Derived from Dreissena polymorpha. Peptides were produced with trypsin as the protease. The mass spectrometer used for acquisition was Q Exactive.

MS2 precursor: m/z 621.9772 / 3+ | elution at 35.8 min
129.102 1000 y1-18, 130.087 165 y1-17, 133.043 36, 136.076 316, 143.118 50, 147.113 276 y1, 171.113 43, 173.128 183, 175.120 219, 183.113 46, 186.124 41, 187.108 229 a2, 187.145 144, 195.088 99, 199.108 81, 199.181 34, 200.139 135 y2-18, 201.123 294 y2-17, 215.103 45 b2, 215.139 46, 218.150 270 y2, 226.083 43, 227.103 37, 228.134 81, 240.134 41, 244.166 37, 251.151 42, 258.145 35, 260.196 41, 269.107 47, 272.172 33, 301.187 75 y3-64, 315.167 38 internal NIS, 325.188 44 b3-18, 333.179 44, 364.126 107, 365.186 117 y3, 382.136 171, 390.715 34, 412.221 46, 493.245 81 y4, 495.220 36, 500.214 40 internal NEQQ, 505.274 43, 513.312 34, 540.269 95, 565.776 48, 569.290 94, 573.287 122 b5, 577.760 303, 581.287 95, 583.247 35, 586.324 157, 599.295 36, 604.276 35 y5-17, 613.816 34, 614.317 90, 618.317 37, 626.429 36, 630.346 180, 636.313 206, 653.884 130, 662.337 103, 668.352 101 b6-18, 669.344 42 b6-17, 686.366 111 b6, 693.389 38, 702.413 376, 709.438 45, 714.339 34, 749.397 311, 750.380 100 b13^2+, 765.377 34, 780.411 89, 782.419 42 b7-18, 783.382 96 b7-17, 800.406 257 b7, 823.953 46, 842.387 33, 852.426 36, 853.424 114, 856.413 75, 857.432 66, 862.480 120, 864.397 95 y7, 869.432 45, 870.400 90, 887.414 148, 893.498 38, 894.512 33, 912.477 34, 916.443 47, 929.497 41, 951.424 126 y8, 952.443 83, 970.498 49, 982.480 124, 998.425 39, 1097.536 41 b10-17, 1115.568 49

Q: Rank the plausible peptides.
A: DVKETINISNEQQM(+15.99)AK
Chance of being right: 0.99

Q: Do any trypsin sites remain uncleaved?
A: 1: after K3.

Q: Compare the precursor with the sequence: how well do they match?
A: Theoretical m/z 621.9754; mass error +2.9 ppm.

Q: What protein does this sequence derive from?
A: F-actin-capping protein subunit alpha (DPMN_121042, A0A9D4GM09), residues 210 to 225.

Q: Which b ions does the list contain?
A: b2, b5, b6, b7 and b13.